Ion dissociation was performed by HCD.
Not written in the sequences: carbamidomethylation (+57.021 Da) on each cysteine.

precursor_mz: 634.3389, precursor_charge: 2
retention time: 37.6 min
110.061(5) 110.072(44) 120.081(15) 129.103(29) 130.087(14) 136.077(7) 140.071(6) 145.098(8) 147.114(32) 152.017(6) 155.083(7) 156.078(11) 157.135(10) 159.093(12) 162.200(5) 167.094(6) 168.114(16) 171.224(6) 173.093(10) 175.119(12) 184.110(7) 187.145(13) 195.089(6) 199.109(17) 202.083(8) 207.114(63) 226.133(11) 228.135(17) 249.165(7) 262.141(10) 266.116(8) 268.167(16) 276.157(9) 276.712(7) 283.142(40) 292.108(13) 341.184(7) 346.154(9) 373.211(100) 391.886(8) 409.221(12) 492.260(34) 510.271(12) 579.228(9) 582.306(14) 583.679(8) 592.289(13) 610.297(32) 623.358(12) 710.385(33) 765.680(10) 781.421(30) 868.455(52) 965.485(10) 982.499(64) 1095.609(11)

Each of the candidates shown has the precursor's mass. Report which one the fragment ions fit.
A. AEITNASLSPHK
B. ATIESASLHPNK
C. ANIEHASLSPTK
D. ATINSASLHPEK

D (ATINSASLHPEK).

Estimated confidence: firm, 99%
Annotated peaks:
* 373.21 = y3+
* 982.50 = y9+
* 868.46 = y8+
* 110.07 = immonium H
* 492.26 = y4-H2O+
* 710.39 = y6+
* 147.11 = y1+
* 781.42 = y7+
* 129.10 = y1-H2O+
* 228.14 = internal IN
* 268.17 = b3-H2O+
* 130.09 = y1-NH3+
* 623.36 = y5+
* 409.22 = internal ASLH
* 510.27 = y4+
* 173.09 = b2+
* 965.49 = y9-NH3+
* 276.16 = y2+
* 145.10 = a2+
* 202.08 = internal NS
* 155.08 = b2-H2O+